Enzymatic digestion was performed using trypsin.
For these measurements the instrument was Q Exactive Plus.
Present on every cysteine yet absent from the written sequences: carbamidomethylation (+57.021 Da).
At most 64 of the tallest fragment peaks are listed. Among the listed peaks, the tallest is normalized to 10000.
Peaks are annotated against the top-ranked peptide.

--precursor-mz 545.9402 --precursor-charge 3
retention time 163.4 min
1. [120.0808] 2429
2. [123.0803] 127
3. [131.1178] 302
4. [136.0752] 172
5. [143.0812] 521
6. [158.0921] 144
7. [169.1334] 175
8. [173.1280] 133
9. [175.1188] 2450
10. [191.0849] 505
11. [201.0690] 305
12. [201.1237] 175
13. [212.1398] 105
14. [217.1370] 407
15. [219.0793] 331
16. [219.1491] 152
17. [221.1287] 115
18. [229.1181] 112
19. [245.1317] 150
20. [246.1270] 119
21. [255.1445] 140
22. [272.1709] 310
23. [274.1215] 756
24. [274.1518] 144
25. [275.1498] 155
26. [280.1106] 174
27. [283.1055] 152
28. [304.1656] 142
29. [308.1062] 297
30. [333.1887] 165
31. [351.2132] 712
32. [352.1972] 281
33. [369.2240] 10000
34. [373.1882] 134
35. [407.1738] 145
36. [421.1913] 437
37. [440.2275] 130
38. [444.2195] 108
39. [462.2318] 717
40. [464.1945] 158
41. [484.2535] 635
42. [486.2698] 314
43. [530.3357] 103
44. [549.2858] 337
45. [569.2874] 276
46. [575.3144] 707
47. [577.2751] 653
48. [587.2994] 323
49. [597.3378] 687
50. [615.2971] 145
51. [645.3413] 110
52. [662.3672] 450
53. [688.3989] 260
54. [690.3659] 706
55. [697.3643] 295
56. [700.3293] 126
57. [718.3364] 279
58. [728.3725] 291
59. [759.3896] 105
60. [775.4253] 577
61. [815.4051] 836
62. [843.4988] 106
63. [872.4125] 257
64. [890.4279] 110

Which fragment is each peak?
175.1188	y1
272.1709	y2
369.2240	y3
484.2535	y4
597.3378	y5
728.3725	y6
815.4051	y7
274.1215	b2
421.1913	b3
577.2751	b5
690.3659	b6
158.0921	y1-NH3
255.1445	y2-NH3
351.2132	y3-H2O
352.1972	y3-NH3
890.4279	b8-H2O
246.1270	a2
549.2858	a5
662.3672	a6
191.0849	internal MS-CO
201.0690	internal MS-H2O
201.1237	internal ID-CO
219.0793	internal MS
229.1181	internal ID
280.1106	internal CF-CO
304.1656	internal FVG
308.1062	internal CF
407.1738	internal CFV
464.1945	internal CFVG
120.0808	imm F

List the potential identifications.
LCFVGLMSMIDPPR (99%)
Probably co-isolated: LMDGSEILSLLESAR (3+), giving b2 245.1317, y3 333.1887, y4 462.2318, y5 575.3144, y6 688.3989, y7 775.4253